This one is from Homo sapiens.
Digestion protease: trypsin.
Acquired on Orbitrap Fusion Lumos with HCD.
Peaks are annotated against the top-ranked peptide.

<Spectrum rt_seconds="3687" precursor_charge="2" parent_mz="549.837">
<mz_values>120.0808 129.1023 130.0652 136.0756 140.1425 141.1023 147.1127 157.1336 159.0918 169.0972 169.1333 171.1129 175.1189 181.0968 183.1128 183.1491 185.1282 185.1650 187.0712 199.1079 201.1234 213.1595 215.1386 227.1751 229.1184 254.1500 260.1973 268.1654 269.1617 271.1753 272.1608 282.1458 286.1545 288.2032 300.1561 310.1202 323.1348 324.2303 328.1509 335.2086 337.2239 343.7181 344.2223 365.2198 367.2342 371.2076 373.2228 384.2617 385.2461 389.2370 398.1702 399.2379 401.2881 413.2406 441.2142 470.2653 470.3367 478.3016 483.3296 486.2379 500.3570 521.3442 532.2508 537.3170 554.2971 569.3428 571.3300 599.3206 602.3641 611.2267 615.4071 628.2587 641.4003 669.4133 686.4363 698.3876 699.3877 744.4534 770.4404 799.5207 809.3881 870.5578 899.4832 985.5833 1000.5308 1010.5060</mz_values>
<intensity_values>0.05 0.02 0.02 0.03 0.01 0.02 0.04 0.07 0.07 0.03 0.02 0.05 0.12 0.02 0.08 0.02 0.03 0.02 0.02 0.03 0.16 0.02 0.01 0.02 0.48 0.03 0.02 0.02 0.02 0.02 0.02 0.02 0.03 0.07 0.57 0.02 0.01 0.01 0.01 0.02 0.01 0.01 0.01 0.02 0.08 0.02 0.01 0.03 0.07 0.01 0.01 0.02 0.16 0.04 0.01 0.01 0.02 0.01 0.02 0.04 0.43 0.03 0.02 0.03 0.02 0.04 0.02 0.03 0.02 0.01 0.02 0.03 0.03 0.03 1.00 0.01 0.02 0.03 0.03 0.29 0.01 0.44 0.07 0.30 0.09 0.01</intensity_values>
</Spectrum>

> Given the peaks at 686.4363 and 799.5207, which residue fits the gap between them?
The gap equals 113.0844 and corresponds to leucine or isoleucine (L/I), which has a residue mass of 113.0841.

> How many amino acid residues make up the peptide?
Residue count: 9.

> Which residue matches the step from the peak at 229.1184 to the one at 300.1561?
A gap of 71.0377 fits alanine (A), residue mass 71.0371.

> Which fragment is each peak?
y5 686.4363; b3 300.1561; b2 229.1184; y7 870.5578; y4 500.3570; y8 985.5833; y6 799.5207; a2 201.1234; y3 401.2881; y1 175.1189; internal AL-CO 157.1336; y2 288.2032; imm. W 159.0918; a4 385.2461; b4 413.2406; internal DALW 486.2379; b5 599.3206; internal AL 185.1282; internal WV 286.1545; y5-NH3 669.4133; y3-NH3 384.2617; internal ALW 371.2076; y5-NH3^2+ 335.2086; internal VL-CO 185.1650; internal VL 213.1595; internal LL 227.1751; b3-H2O 282.1458; internal LWV 399.2379; internal DA 187.0712; y2-NH3 271.1753; y4-NH3 483.3296; a3 272.1608; y5^2+ 343.7181; b6 698.3876

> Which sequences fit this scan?
LDALWVLLR
Match confidence: near certain, 99%

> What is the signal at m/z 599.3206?
m/z 599.3206 = b5; the first 5 residues (LDALW), charge 1+.

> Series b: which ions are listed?
b2, b3, b4, b5 and b6.